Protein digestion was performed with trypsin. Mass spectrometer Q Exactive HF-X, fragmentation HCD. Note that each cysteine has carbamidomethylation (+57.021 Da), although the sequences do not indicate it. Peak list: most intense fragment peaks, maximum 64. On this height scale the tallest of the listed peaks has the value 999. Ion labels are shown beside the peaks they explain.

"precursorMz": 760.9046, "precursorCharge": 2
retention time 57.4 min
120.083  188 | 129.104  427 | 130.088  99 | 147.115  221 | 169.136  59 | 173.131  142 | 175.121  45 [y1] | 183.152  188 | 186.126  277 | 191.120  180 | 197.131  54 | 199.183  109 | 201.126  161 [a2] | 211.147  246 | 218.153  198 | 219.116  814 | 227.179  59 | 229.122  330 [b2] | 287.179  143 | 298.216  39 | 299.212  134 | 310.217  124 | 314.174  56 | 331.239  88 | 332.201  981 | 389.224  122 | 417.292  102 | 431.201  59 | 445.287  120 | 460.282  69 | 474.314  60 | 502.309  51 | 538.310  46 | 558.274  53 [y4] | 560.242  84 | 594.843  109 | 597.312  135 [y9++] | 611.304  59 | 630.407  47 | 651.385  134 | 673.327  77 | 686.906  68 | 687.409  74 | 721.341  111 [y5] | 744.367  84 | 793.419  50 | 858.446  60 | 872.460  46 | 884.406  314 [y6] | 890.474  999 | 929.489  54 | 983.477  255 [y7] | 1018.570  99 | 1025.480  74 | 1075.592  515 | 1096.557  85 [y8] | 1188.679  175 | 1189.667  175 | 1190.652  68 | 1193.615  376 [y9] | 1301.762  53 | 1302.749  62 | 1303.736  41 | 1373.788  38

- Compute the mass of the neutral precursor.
  From (m/z − 1.00728) × 2 we get 1519.795 Da.

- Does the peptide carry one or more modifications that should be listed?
  No modification to report.

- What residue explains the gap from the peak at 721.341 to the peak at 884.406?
  The observed gap, 163.065, agrees with the residue mass of tyrosine (Y), 163.063.

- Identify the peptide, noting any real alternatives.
  #1 IDVPLVYYYGYR 99%